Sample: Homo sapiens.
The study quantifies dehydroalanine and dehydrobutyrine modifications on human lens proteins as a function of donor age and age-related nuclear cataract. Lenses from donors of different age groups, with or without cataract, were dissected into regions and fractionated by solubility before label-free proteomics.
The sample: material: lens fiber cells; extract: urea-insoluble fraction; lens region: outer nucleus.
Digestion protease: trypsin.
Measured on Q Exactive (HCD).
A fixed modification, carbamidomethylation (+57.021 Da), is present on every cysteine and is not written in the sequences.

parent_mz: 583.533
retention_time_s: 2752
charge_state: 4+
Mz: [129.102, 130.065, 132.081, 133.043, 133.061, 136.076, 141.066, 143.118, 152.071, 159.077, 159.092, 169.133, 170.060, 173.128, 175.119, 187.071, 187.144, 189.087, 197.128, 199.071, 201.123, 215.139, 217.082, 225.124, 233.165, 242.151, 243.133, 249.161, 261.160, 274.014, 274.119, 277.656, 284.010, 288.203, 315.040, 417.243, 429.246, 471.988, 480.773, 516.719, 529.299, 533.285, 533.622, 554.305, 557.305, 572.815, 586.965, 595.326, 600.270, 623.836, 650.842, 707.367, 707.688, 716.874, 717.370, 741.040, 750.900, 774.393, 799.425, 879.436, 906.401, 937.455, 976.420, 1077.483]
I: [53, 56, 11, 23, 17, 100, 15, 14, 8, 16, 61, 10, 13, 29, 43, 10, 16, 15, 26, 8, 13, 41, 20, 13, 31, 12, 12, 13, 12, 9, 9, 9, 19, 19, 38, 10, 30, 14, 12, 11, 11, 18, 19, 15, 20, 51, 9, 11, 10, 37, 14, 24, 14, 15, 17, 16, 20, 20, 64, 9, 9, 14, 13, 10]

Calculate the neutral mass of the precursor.
From (m/z − 1.00728) × 4 we get 2330.103 Da.

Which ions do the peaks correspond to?
799.425 is y13^2; 175.119 is y1; 215.139 is a2; 133.043 is immonium C(cam); 750.900 is y12^2; 533.622 is y13^3+i; 288.203 is y2; 533.285 is y13^3; 650.842 is y10^2; 225.124 is b2-H2O; 243.133 is b2; 529.299 is y8^2; 417.243 is y3; 879.436 is y14^2

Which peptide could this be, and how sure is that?
ELSEDCPSIQDRFHLSEIR (confidence 99%)

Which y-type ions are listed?
y1, y2, y3, y8, y10, y12, y13 and y14.

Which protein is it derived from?
Gamma-crystallin C (CRYGC, P07315), residues 104 to 122.

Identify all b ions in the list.
b2.

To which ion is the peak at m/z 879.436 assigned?
The signal at m/z 879.436 corresponds to y14^2, namely the last 14 residues (CPSIQDRFHLSEIR), charge 2+.